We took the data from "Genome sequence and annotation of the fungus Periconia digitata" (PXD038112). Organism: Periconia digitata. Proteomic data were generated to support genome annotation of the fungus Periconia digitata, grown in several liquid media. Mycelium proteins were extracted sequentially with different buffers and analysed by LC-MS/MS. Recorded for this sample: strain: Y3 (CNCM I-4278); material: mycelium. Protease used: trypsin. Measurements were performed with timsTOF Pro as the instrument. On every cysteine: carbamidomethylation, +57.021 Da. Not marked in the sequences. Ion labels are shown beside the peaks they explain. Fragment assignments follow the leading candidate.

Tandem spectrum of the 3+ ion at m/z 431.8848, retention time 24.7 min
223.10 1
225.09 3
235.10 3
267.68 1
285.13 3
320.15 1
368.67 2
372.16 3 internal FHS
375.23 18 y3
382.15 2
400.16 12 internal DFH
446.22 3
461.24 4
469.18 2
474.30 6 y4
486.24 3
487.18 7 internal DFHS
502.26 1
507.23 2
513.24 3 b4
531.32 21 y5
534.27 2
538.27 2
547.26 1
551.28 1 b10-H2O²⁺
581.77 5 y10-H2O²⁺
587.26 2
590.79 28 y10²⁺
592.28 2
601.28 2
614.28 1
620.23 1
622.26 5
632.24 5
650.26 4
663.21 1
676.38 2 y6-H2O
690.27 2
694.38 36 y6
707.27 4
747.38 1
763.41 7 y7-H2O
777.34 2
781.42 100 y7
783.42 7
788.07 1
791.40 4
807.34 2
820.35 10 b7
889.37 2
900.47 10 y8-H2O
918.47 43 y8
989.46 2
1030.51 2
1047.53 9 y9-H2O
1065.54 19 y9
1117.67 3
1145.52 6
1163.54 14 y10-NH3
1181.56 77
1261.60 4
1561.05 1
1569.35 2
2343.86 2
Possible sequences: {"IDFHSYGVTVR": 0.99}
PTMs: none
Elemental formula: C59H88N16O17
Matched intensity: 66%
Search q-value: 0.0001
Organism: Periconia digitata
Observed mass: 1292.633 Da
Residues whose order the peaks leave open: T9-R11